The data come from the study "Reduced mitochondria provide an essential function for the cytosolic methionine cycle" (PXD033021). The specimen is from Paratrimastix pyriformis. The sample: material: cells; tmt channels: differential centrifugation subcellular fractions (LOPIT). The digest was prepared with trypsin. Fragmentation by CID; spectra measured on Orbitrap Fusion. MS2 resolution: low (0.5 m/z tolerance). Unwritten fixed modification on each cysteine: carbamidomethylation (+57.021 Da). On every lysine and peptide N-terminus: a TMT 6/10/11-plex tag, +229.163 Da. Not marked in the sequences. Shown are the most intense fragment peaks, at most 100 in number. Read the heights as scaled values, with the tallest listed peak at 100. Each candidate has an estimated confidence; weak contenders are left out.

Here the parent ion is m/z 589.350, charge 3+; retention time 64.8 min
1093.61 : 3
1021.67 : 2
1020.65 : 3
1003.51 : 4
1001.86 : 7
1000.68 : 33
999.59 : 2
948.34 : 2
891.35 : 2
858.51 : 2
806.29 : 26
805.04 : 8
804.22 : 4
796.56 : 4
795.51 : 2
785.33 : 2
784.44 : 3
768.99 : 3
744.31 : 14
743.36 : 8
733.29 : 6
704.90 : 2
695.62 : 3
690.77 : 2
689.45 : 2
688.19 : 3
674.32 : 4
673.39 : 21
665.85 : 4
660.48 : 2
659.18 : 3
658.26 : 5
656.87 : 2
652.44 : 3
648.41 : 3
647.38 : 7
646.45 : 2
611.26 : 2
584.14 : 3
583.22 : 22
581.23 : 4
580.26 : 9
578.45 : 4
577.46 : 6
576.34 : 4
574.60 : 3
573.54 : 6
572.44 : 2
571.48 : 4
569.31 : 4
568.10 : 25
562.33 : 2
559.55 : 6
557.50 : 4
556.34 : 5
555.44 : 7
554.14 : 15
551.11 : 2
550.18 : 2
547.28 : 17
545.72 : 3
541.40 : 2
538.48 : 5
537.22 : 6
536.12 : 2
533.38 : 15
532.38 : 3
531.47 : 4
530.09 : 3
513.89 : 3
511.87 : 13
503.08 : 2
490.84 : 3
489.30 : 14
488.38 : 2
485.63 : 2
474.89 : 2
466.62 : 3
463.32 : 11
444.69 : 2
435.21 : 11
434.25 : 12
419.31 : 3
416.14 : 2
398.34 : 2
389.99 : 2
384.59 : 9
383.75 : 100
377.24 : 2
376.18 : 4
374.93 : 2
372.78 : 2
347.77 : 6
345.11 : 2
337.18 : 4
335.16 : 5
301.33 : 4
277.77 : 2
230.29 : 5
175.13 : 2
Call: APRPDAANAPLSK, probability 0.99
Modified residues: only the fixed ones
Bond coverage: 10 of 12
Protein's organism: Paratrimastix pyriformis
Peak assignments: 376.18 y(1)+ | 383.75 b(5)++ | 398.34 b(2)+ | 463.32 y(2)+ | 489.30 y(12)+++ | 511.87 b(8)++ | 547.28 b(9)++ | 554.14 b(3)+ | 576.34 y(3)+ | 583.22 p-H2O+++ | 673.39 y(4)+ | 674.32 y(4)+ isotope | 744.31 y(5)+ | 858.51 y(6)+ | 1000.68 y(8)+ | 1001.86 y(8)+ isotope | 1093.61 b(9)+